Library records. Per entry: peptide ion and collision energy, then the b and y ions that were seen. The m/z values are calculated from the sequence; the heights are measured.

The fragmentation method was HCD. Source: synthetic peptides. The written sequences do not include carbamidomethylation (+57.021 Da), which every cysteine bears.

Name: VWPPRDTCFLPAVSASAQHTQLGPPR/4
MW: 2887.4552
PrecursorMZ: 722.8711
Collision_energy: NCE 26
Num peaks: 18
175.119 45 y1
286.155 246 b2
369.224 62 y3
426.246 43 y4
539.622 151 y16^3+
580.271 42 b9^2+
596.315 45 y11^2+
631.834 55 y12^2+
675.350 194 y13^2+
724.884 116 y14^2+
760.402 109 y15^2+
768.436 43 y7
808.929 633 y16^2+
836.092 41 y23^3+
868.443 999 y24^3+
905.495 52 y8
1272.619 99 b10
1349.692 33 y13

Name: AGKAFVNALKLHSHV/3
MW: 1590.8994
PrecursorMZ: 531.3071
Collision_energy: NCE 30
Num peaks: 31
110.071 203 immonium H
118.086 106 y1
129.066 87 b2
255.145 350 y2
257.161 152 b3
296.664 61 y5^2+
328.198 285 b4
342.177 240 y3
344.692 87 b7^2+
360.711 122 y6^2+
380.211 37 b8^2+
417.253 131 y7^2+
452.772 67 y8^2+
475.266 145 b5
479.236 261 y4
509.793 201 y9^2+
559.327 231 y10^2+
574.335 217 b6
592.320 319 y5
625.872 131 b12^2+
632.862 526 y11^2+
668.380 999 y12^2+
669.388 371 b13^2+
688.378 131 b7
720.415 394 y6
732.428 67 y13^2+
737.917 78 b14^2+
759.415 205 b8
833.499 148 y7
872.499 127 b9
1018.579 92 y9

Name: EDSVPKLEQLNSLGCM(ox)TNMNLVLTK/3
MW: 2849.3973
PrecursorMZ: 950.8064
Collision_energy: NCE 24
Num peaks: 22
147.113 316 y1
248.160 545 y2
332.109 223 b3
361.245 999 y3
431.177 237 b4
460.313 448 y4
573.397 177 y5
670.822 350 y11^2+
687.440 165 y6
755.875 324 y13^2+
799.391 267 y14^2+
909.424 387 b16^2+
1026.510 174 b9
1033.571 250 y9
1139.594 189 b10
1180.606 375 y10
1253.637 155 b11
1303.671 200 y23^2+
1340.637 301 y11
1397.659 810 y12
1453.753 212 b13
1510.743 309 y13

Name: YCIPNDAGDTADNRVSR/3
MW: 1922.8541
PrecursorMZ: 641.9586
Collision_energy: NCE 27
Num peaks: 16
175.119 12 y1
262.151 4 y2
316.185 9 y5^2+
324.101 251 b2
361.219 3 y3
437.185 43 b3
459.741 26 y8^2+
545.765 11 y10^2+
581.284 73 y11^2+
631.363 26 y5
638.797 24 y12^2+
695.819 27 y13^2+
744.345 999 y14^2+
800.887 231 y15^2+
880.903 35 y16^2+
918.475 14 y8

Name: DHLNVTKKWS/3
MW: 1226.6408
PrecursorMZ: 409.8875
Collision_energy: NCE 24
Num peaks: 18
106.050 224 y1
253.093 654 b2
292.129 79 y2
325.187 166 y5^2+
340.672 56 b6^2+
366.177 116 b3
374.721 75 y6^2+
420.224 157 y3
431.743 191 y7^2+
468.767 151 b8^2+
480.220 542 b4
488.285 999 y8^2+
548.319 405 y4
556.814 87 y9^2+
561.806 263 b9^2+
579.289 323 b5
649.367 297 y5
748.435 42 y6

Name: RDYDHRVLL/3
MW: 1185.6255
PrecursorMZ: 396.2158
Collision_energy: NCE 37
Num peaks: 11
132.102 225 y1
245.186 41 y2
272.135 566 b2
344.146 113 b5^2+
422.196 554 b6^2+
435.199 179 b3
471.731 68 b7^2+
500.355 141 y4
550.226 999 b4
637.414 100 y5
687.284 144 b5

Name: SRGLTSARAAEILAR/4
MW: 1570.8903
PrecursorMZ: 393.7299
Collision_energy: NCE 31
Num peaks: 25
175.119 239 y1
180.124 36 y3^2+
236.666 7 y4^2+
246.156 371 y2
258.150 25 b5^2+
301.162 48 b3
359.240 484 y3
372.224 9 y7^2+
414.246 98 b4
415.236 54 b8^2+
450.275 16 y8^2+
450.754 34 b9^2+
472.324 62 y4
485.793 82 y9^2+
486.273 139 b10^2+
515.294 26 b5
529.309 231 y10^2+
550.794 999 b11^2+
579.833 46 y11^2+
601.367 12 y5
607.336 93 b12^2+
672.404 10 y6
699.397 8 b14^2+
743.441 14 y7
971.538 5 b10

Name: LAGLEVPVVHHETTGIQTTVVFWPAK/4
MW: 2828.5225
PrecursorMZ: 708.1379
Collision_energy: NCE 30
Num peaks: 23
147.113 193 y1
185.128 435 b2
218.150 57 y2
242.150 419 b3
315.203 999 y3
355.234 60 b4
484.277 86 b5
501.282 285 y4
514.275 62 b15^3+
583.345 77 b6
594.656 61 b17^3+
641.351 41 b12^2+
648.350 475 y5
742.399 50 b14^2+
747.419 829 y6
770.910 374 b15^2+
827.452 424 b16^2+
846.487 464 y7
882.474 69 y24^3+
891.481 241 b17^2+
947.535 247 y8
1042.063 63 b20^2+
1048.583 247 y9